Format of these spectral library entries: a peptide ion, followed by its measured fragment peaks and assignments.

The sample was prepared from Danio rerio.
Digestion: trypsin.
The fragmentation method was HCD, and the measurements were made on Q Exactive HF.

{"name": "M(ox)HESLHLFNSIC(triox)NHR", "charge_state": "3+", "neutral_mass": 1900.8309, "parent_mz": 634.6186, "data": [[159.092, 144], [175.119, 189, "y1"], [176.107, 137], [180.103, 135], [183.751, 51], [216.811, 57], [217.174, 577], [219.149, 186], [221.104, 94, "b2-CH4SO"], [221.129, 184], [230.112, 94], [231.115, 188], [246.125, 101], [247.144, 88], [249.124, 168], [262.151, 107], [267.116, 85], [274.119, 134], [285.099, 65, "b2"], [295.112, 62], [303.976, 120], [304.012, 71], [312.179, 210, "y2"], [318.144, 205], [333.187, 71], [362.166, 168], [375.167, 56], [376.162, 302, "b6 2+"], [393.259, 55], [404.231, 72], [426.219, 116, "y3"], [432.706, 84, "b7 2+"], [434.740, 52], [467.233, 64], [475.224, 68], [494.232, 57], [495.239, 77], [501.742, 100], [532.280, 88], [577.210, 253, "y4"], [589.303, 177], [602.283, 100], [605.264, 70], [607.618, 74], [613.279, 71], [613.633, 67], [616.380, 91], [617.367, 119], [623.279, 64], [625.794, 69], [629.287, 75], [646.327, 999], [690.311, 95, "y5"], [747.374, 987], [764.378, 130], [804.372, 156], [891.373, 137, "y7"], [933.456, 225], [1020.485, 332], [1038.448, 123, "y8"], [1104.499, 139], [1203.573, 67], [1642.377, 58], [1816.277, 65]]}
Confidence in the match: 90%